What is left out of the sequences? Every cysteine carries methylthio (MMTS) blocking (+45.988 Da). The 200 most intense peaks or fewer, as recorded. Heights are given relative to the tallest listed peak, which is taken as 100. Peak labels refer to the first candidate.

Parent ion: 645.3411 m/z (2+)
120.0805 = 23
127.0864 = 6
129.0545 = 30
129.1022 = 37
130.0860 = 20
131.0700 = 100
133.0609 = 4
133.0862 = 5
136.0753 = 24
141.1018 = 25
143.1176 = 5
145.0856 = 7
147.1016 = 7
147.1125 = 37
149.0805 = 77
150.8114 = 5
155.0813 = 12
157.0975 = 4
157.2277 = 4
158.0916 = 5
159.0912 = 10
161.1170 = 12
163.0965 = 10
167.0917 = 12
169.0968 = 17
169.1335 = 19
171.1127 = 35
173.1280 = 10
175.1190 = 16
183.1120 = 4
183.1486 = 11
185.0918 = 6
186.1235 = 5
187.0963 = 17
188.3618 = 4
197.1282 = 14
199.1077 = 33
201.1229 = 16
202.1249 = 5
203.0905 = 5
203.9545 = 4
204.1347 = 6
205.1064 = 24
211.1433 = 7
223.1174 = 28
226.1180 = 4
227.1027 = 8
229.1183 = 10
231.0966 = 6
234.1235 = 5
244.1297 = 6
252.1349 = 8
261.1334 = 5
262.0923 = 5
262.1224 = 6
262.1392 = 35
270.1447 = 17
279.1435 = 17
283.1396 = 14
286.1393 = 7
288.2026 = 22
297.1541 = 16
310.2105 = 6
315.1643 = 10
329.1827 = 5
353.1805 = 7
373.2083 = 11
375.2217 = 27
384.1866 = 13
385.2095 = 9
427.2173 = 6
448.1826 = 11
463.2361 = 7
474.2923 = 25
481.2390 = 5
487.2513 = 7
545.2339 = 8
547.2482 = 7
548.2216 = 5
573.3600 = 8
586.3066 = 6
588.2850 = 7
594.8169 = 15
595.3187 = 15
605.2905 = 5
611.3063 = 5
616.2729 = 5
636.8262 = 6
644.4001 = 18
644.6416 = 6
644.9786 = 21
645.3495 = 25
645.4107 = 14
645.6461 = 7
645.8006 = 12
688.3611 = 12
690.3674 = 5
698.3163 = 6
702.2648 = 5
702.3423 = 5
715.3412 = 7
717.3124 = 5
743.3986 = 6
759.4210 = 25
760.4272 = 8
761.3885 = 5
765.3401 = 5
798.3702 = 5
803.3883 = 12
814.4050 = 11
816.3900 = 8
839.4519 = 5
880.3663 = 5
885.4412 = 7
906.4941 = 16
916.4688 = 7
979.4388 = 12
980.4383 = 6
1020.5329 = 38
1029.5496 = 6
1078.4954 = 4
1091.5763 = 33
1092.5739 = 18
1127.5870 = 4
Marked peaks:
120.0805 → imm(F)
129.1022 → y1-H2O
130.0860 → y1-NH3
147.1125 → y1
171.1127 → a2
199.1077 → b2
244.1297 → y2-H2O
252.1349 → b3-H2O
262.1392 → y2
270.1447 → b3
283.1396 → int PAN
286.1393 → int DAV
375.2217 → y3
384.1866 → b4
385.2095 → int DAVV
448.1826 → int ANFD
474.2923 → y4
545.2339 → int PANFD
573.3600 → y5
586.3066 → y11-NH3++
594.8169 → y11++
595.3187 → y11++ isotope
616.2729 → int PANFDA
636.8262 → parent-NH3++
717.3124 → b7
759.4210 → y7
760.4272 → y7 isotope
798.3702 → b8-H2O
816.3900 → b8
906.4941 → y8
1020.5329 → y9
1091.5763 → y10
1092.5739 → y10 isotope
Candidates, best first:
#1 TPANFDAVVLDK | 99%
Calculated monoisotopic mass: 1288.6663 Da | Bonds covered: 10 of 11 | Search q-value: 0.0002 | Observed mass: 1288.668 Da | Peptide ends: one end was not made by the enzyme | Stretches of unproven order: D6-A7

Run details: Sample organism: Marchantia polymorpha. Protein digestion was performed with trypsin. Run on Orbitrap Exploris 480, fragmented with HCD.